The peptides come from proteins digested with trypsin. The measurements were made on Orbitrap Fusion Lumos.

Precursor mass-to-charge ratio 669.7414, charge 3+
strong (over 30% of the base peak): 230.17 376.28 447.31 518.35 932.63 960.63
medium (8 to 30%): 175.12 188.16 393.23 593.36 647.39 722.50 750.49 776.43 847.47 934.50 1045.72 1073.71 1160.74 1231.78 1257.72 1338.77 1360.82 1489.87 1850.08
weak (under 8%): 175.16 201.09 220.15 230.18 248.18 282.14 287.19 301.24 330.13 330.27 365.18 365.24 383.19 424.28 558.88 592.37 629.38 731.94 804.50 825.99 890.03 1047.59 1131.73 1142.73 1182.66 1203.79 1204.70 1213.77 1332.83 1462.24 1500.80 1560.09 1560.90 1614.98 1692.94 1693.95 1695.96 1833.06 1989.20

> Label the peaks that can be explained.
376.28 [y1 +K(+229.16)]; 447.31 [y2 +A]; 518.35 [y3 +A]; 647.39 [y4 +E]; 776.43 [y5 +E]; 847.47 [y6 +A]; 934.50 [y7 +S]; 1047.59 [y8 +L]; 1257.72 [y10 +PL]; 1614.98 [y11 +K(+229.16)]; 393.23 [b1 +(+229.16)-Y]; 750.49 [b2 +K(+229.16)]; 424.28 [b3++ +P]; 960.63 [b4 +L]; 1073.71 [b5 +L]; 1160.74 [b6 +S]; 1231.78 [b7 +A]; 1360.82 [b8 +E]; 1489.87 [b9 +E]; 1560.90 [b10 +A]; 629.38 [y4-H2O]; 1142.73 [b6-H2O]; 1213.77 [b7-H2O]; 365.24 [a1]; 722.50 [a2]; 932.63 [a4]; 1045.72 [a5]; 1203.79 [a7]; 1332.83 [a8]; 201.09 [int AE]; 330.13 [int AEE]; 230.17 [cleaved tag]

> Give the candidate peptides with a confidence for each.
  (+229.16)-YK(+229.16)PLLSAEEAAK(+229.16), 99%

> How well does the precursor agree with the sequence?
The theoretical value, m/z 669.7413, yields a relative error of +0.2 ppm.